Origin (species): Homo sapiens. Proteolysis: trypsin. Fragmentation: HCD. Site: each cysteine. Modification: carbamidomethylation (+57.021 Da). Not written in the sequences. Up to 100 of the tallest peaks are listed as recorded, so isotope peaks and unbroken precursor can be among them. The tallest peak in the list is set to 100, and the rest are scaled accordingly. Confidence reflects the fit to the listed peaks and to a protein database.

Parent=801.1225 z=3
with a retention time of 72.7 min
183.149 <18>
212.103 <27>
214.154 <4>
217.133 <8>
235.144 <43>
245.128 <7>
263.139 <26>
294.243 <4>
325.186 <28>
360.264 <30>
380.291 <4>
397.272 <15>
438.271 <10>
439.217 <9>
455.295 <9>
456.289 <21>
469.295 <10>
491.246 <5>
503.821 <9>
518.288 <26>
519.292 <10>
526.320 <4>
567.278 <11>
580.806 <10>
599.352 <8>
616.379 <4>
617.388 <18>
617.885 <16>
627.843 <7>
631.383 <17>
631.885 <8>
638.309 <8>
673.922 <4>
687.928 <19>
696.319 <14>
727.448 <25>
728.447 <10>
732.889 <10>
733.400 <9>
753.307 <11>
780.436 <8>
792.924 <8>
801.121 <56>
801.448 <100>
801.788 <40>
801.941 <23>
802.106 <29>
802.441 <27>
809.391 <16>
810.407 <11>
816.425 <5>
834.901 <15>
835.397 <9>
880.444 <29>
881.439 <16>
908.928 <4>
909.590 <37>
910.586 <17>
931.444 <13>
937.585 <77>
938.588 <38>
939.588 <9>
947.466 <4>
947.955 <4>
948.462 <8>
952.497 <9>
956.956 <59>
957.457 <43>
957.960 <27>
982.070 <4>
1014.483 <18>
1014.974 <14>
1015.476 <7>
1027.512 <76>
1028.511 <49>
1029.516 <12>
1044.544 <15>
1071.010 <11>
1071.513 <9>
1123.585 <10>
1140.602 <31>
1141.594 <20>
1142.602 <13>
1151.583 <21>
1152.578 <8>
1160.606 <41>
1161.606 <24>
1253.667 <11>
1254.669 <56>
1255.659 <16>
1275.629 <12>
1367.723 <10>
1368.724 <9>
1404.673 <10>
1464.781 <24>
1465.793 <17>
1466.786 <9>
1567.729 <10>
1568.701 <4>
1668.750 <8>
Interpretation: VLRETKPIPNLIFAIEQYEK 99%
Monoisotopic mass: 2400.3417 Da
Explained intensity: 45%
Protein match: Fanconi anemia group I protein (FANCI, Q9NVI1)
Location: 1243-1262
Protein's organism: Homo sapiens
Order not shown by the fragments: V1-T5, P7-I8, A14-I15, Y18-K20
Peaks accounted for: precursor³⁺ iso1 801.448, b8 937.585, y8 1027.512, precursor³⁺ 801.121, y8 iso1 1028.511, precursor³⁺ iso2 801.788, b8 iso1 938.588, a8 909.590, y9 1140.602, y7 880.444, IPN internal 325.186, b6 727.448, y12 1464.781, b12²⁺ 687.928, b11²⁺ 631.383, a8 iso1 910.586, y12 iso1 1465.793, y5 696.319, y8 iso2 1029.516, y4 567.278, y10 1253.667, b6 iso1 728.447, b8²⁺ 469.295, y11 1367.723, IPNL internal 438.271, y12²⁺ 732.889, y12 iso2 1466.786, b8 iso2 939.588, y11 iso1 1368.724, y3 439.217, b11²⁺ iso1 631.885, y13-H2O²⁺ 780.436, b5 599.352, b17²⁺ 982.070